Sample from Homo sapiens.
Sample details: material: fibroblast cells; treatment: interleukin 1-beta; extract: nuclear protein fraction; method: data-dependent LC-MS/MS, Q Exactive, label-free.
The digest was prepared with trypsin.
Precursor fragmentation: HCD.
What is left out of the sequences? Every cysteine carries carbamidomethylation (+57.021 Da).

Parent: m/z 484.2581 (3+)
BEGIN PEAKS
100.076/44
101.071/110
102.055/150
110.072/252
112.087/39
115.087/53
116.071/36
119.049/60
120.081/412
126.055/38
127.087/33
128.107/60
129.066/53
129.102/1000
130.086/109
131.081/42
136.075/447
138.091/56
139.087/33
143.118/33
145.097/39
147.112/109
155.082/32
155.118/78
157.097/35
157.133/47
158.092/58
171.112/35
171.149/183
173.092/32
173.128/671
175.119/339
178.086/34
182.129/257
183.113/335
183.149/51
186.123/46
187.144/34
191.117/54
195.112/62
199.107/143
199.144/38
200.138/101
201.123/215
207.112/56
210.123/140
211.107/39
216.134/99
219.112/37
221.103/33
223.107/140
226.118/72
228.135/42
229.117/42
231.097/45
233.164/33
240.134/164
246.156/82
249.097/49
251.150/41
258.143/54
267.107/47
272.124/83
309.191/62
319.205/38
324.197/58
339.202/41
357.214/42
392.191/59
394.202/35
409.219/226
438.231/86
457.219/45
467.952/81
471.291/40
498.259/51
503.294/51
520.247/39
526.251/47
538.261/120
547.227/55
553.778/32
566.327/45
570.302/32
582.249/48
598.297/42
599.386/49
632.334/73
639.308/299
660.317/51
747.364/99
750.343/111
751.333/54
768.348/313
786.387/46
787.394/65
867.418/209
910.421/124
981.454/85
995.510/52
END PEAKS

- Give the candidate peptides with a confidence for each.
  1) QVVEKVETEYAR - 0.99

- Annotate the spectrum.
  175.119 = y1, 246.156 = y2, 409.219 = y3, 538.261 = y4, 639.308 = y5, 768.348 = y6, 867.418 = y7, 995.510 = y8, 498.259 = y8(2+), 228.135 = b2, 158.092 = y1-17, 392.191 = y3-17, 520.247 = y4-18, 750.343 = y6-18, 553.778 = y9-18(2+), 210.123 = b2-18, 211.107 = b2-17, 309.191 = b3-18, 438.231 = b4-18, 566.327 = b5-18, 101.071 = a1, 200.138 = a2, 339.202 = internal VEK-18, 357.214 = internal VEK, 102.055 = Imm-E, 112.087 = Imm-R-17, 136.075 = Imm-Y

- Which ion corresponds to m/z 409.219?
  The annotation at m/z 409.219 is y3, which stands for the last 3 residues (YAR), charge 1+.